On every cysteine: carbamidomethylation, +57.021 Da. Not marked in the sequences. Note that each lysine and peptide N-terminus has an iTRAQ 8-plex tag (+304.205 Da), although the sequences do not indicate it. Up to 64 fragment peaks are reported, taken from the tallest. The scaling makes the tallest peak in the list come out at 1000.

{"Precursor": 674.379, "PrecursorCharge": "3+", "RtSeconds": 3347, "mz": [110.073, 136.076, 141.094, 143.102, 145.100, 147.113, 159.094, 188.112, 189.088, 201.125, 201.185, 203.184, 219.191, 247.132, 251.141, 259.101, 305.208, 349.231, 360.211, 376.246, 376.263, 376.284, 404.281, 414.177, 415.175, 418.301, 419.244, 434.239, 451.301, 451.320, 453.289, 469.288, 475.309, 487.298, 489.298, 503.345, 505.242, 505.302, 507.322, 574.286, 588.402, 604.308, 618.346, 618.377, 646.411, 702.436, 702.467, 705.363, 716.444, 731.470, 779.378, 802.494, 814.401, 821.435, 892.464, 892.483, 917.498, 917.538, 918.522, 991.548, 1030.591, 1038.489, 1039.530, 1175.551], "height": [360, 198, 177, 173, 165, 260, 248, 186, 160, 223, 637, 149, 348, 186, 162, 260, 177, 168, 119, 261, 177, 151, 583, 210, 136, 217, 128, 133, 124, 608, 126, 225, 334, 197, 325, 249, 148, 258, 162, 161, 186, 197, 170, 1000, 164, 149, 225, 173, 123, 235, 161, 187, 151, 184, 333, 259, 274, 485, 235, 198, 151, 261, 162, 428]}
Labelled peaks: {"y1": 451.320, "y4": 821.435, "y5": 892.483, "y6": 991.548, "b1": 404.281, "b2": 503.345, "b3": 618.377, "b4": 731.470, "b5": 802.494, "b6": 917.538, "b7": 1030.591, "a1": 376.284, "imm W": 159.094}
Top hit: VVDLADIVAN[-17.0265]SWK
Estimated probability: 70%
Competing matches: -
Observed mass: 2020.115 Da

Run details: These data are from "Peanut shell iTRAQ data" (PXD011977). Sample origin: Arachis hypogaea. Proteolysis: trypsin. Spectra from TripleTOF 5600.